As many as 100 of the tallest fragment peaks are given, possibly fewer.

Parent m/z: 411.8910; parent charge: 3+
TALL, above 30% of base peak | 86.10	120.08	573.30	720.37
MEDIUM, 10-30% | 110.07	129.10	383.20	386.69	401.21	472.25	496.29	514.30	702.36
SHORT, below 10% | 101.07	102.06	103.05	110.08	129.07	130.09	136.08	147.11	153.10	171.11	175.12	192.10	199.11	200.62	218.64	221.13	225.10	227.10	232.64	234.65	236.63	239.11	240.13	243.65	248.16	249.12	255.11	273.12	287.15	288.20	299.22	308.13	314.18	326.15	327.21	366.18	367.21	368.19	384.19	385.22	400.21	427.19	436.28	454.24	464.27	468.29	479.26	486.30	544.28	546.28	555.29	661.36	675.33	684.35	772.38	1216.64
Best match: KGAGSIFTSHTK 99%
Elemental formula: C54H88N16O17
Theoretical neutral mass: 1232.6513 Da
Explained intensity: 83%
Protein match: Large ribosomal subunit protein uL2 (NEMVEDRAFT_v1g234970, A7S5T9)
Residues: 10-21
Species: Nematostella vectensis
Stretches of unproven order: K1-G4
Fragment matches: 86.10 [immonium L/I] | 101.07 [GA-CO internal] | 110.07 [immonium H] | 120.08 [b3-H2O++] | 129.07 [GA internal] | 129.10 [y1-H2O] | 130.09 [y1-NH3] | 147.11 [y1] | 192.10 [b5-H2O++] | 221.13 [FT-CO internal] | 225.10 [SH internal] | 236.63 [y4++] | 239.11 [HT internal] | 240.13 [b3-NH3] | 248.16 [y2] | 249.12 [FT internal] | 273.12 [GAGS internal] | 287.15 [y5++] | 308.13 [TSH-H2O internal] | 314.18 [b4] | 326.15 [TSH internal] | 367.21 [y3-H2O] | 368.19 [y3-NH3] | 383.20 [b5-H2O] | 384.19 [b5-NH3] | 385.22 [y3] | 401.21 [b5] | 427.19 [TSHT internal] | 454.24 [y4-H2O] | 472.25 [y4] | 486.30 [a6] | 496.29 [b6-H2O] | 514.30 [b6] | 544.28 [b11++] | 555.29 [y5-H2O] | 573.30 [y5] | 661.36 [b7] | 702.36 [y6-H2O] | 720.37 [y6]

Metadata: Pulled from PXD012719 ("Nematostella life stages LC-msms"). Origin (species): Nematostella vectensis. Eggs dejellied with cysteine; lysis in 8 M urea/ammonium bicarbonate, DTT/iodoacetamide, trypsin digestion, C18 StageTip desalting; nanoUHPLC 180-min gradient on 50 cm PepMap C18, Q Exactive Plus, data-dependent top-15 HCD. Digestion of the proteins employed trypsin. Peaks come from MaxQuant's processed lists, in which most multiply charged fragments are given as 1+.